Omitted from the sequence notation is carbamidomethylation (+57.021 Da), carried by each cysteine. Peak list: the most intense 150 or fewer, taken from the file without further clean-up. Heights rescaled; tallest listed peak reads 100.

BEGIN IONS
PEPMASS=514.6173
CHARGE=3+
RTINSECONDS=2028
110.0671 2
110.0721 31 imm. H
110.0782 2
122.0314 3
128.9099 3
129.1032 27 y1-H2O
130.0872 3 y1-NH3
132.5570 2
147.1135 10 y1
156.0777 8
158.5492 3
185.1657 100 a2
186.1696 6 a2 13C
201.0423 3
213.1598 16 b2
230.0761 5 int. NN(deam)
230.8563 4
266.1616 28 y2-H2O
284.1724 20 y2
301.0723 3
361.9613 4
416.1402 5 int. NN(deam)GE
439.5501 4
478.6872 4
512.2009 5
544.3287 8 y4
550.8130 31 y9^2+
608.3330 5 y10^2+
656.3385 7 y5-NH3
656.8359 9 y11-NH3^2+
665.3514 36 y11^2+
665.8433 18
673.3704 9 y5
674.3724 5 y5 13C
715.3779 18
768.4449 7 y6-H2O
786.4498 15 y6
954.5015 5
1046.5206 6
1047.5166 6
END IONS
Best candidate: LVNN(deam)GEKLEFLHK
Confidence: probable, 95%
Intensity explained: 78%
Protein match: Splicing factor 3B subunit 3 (SF3B3, Q15393)
Observed mass: 1540.830 Da

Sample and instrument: Material from Homo sapiens was analysed. Protein cleavage by trypsin. MS2 fragmentation method: HCD.